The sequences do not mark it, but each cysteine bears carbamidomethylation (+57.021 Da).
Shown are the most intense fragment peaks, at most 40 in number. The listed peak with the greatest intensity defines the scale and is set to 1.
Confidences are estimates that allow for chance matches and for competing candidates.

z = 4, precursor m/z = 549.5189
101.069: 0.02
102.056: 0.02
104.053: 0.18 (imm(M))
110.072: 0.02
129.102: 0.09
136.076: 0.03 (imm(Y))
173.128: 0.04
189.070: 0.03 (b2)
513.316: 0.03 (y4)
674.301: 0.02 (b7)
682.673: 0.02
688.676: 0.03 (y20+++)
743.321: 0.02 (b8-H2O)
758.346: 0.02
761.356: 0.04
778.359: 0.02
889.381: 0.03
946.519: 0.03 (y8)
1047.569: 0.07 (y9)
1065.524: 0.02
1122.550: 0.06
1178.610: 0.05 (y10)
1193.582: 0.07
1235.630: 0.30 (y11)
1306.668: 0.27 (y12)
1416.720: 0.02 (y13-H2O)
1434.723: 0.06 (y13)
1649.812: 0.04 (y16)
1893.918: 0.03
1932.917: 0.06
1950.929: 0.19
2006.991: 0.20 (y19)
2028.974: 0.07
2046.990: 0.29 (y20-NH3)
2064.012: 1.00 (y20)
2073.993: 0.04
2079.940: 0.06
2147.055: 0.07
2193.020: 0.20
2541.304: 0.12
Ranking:
1. MGSNRGASQAGMTGYGRPRQI (prob. 99%)
PTMs: none
Calculated monoisotopic mass: 2194.0484 Da
Precursor error: -0.9 ppm
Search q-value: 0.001
Order not shown by the fragments: S3-R5, G6-A7, G14-R17, P18-I21

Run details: Sampled organism(s): Mus musculus. There was no protease digestion in this experiment. Instrument for these spectra: Q Exactive.